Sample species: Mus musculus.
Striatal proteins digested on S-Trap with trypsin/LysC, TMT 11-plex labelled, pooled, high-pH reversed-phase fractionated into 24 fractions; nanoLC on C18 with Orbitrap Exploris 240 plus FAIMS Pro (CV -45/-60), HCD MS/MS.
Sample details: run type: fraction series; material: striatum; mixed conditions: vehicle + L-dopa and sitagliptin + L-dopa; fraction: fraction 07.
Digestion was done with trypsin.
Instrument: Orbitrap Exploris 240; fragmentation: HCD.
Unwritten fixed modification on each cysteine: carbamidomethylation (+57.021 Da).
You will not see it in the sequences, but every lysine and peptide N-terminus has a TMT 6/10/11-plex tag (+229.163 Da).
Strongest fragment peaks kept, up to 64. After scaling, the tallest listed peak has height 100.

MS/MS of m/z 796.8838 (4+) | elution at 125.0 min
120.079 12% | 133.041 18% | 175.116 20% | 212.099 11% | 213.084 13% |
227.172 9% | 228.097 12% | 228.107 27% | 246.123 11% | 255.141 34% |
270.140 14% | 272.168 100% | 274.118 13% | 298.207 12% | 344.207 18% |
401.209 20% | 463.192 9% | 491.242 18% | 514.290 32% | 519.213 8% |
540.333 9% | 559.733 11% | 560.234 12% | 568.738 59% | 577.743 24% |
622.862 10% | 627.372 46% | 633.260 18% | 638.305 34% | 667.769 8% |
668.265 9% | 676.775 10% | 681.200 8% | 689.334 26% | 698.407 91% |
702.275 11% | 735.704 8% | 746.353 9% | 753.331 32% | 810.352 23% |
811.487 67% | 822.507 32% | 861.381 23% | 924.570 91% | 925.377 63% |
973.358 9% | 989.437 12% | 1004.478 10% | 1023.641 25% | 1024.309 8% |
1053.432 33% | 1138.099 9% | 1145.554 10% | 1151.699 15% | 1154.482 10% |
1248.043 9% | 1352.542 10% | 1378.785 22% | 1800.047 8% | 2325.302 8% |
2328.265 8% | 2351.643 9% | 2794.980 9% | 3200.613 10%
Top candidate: NM(ox)FDGDQTESCLVSGM(ox)QVLLALLEPR
Confidence: 99%
Calculated mass: 3183.5453 Da
Mass error: -12.3 ppm
Cleavages seen: 18 of 25
Species: Mus musculus
Neutral mass: 3183.506 Da
Peaks accounted for:
175.116	y1
272.168	y2
401.209	y3
514.290	y4
627.372	y5
698.407	y6
811.487	y7
924.570	y8
1023.641	y9
1151.699	y10
344.207	b1
491.242	b2
638.305	b3
753.331	b4
810.352	b5
925.377	b6
1053.432	b7
1154.482	b8
255.141	y2-NH3
1378.785	y13-CH4SO
689.334	b4-CH4SO
746.353	b5-CH4SO
861.381	b6-CH4SO
989.437	b7-CH4SO
1352.542	b10-H2O
227.172	int LL
246.123	int CL-CO
274.118	int CL
298.207	int LLA
120.079	imm F
133.041	imm C(cam)